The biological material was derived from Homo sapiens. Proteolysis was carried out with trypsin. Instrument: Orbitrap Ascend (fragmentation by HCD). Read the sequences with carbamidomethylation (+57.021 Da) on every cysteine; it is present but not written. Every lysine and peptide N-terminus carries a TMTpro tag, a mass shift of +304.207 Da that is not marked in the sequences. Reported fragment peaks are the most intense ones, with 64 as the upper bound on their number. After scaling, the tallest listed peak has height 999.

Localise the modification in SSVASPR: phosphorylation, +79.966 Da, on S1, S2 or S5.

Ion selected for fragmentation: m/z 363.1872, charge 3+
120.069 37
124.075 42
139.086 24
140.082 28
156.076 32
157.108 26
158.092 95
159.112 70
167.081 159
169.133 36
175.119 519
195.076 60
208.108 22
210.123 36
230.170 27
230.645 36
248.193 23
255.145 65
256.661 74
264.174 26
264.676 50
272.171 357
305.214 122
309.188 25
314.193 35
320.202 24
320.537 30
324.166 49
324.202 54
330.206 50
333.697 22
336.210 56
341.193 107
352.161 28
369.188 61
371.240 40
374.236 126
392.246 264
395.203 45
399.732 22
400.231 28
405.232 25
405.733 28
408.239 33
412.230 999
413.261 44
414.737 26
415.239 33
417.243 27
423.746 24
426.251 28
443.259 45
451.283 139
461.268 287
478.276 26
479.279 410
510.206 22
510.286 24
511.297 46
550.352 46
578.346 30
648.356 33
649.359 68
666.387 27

b2 at 479.279, y4 at 510.206 and b3 at 578.346 can be matched with the modification on S5, but not with it on S2. The signal assigned to b1 at 392.246, b2 at 479.279 and b3 at 578.346 is compatible with S5 and not with S1. Localized to S5: SSVAS(ph)PR.

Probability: 99%
Marked peaks: 157.11 [y1-H2O]; 158.09 [y1-NH3]; 175.12 [y1]; 255.15 [y2-NH3]; 272.17 [y2]; 305.21 [cleaved tag]; 341.19 [y3-H3PO4]; 392.25 [b1]; 412.23 [y4-H3PO4]; 451.28 [a2]; 461.27 [b2-H2O]; 479.28 [b2]; 510.21 [y4]; 511.30 [y5-H3PO4]; 550.35 [a3]; 578.35 [b3]